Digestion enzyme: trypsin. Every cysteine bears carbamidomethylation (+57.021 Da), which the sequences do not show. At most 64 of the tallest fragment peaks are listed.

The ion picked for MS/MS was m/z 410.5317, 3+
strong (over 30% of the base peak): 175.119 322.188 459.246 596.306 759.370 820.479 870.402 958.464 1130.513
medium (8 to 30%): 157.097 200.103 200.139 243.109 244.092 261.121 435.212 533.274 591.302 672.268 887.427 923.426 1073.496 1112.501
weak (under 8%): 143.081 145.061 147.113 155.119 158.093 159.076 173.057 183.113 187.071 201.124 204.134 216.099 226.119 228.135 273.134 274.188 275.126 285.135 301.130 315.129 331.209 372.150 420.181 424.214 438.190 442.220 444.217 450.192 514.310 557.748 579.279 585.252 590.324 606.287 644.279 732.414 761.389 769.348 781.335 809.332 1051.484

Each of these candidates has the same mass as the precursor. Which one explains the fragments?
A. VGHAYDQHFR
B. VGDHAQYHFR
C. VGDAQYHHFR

Answer: C
b and y ions matched: 6 for A, 7 for B and 11 for C.

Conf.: 99%
Annotation: 145.061 = internal GD-CO, 157.097 = b2, 158.093 = y1-NH3, 159.076 = internal DA-CO, 173.057 = internal GD, 175.119 = y1, 187.071 = internal DA, 200.103 = internal AQ, 244.092 = internal GDA, 273.134 = internal YH-CO, 275.126 = internal HH, 285.135 = internal HF, 301.130 = internal YH, 315.129 = internal DAQ, 322.188 = y2, 372.150 = internal GDAQ, 438.190 = internal YHH, 442.220 = y3-NH3, 444.217 = y6 2+, 459.246 = y3, 579.279 = y4-NH3, 596.306 = y4, 759.370 = y5, 870.402 = y6-NH3, 887.427 = y6, 958.464 = y7, 1073.496 = y8, 1112.501 = y9-H2O, 1130.513 = y9